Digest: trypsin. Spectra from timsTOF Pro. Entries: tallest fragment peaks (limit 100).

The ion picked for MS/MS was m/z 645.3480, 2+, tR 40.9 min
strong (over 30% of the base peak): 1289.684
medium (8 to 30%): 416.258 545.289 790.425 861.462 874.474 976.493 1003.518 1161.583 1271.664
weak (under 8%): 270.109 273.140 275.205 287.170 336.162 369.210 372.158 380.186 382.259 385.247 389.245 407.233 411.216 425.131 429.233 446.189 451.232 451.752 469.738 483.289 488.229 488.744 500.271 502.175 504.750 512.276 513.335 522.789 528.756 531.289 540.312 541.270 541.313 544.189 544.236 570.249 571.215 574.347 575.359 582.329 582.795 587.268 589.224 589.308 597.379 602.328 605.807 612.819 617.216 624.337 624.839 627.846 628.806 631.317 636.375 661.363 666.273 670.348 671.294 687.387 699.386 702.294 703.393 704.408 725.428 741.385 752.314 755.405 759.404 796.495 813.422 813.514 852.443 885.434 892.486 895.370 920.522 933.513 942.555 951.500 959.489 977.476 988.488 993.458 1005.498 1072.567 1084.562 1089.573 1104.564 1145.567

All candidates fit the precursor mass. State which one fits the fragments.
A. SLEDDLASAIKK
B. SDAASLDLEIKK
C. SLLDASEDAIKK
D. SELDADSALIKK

C

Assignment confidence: very high
Peak labels: 275.21 -> y_2+ | 411.22 -> b_4-H2O+ | 429.23 -> b_4+ | 488.74 -> y_9++ | 500.27 -> b_5+ | 545.29 -> y_10++ | 574.35 -> y_5+ | 703.39 -> y_6+ | 790.43 -> y_7+ | 861.46 -> y_8+ | 976.49 -> y_9+ | 1072.57 -> y_10-NH3+ | 1089.57 -> y_10+ | 1289.68 -> prec+